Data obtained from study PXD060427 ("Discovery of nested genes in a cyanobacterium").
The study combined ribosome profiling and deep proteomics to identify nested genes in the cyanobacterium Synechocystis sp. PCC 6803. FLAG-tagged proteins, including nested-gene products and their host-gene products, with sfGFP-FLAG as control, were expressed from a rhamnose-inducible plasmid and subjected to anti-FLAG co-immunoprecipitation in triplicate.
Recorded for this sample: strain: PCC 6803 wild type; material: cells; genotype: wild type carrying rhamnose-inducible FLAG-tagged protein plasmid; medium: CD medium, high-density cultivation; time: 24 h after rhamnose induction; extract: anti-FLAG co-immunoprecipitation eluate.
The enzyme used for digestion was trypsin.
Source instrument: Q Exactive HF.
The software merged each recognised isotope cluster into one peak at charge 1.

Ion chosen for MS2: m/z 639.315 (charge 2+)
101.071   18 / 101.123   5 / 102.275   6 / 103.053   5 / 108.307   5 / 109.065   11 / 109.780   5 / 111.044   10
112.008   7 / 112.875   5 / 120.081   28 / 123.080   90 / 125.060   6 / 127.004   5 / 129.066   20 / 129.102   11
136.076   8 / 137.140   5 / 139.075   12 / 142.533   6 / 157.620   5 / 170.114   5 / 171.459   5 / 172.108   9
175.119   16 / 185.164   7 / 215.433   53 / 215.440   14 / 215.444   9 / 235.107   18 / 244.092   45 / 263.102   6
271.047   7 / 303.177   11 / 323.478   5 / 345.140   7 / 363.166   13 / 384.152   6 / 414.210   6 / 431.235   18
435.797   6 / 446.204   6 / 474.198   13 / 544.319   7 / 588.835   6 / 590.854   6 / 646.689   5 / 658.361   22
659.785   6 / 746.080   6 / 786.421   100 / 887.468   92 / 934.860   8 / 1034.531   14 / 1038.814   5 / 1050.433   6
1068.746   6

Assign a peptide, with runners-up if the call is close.
GADFTGANLQGAR - 99%

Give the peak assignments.
  786.421 y8
  887.468 y9
  244.092 b3
  120.081 F immonium
  658.361 y6
  129.066 b2
  101.071 a2
  235.107 int. DF-CO
  431.235 y4
  175.119 y1
  1034.531 y10
  474.198 b5-H2O
  303.177 y3
  544.319 y5
  414.210 y4-NH3
  263.102 int. DF

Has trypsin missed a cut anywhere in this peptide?
No missed cleavages.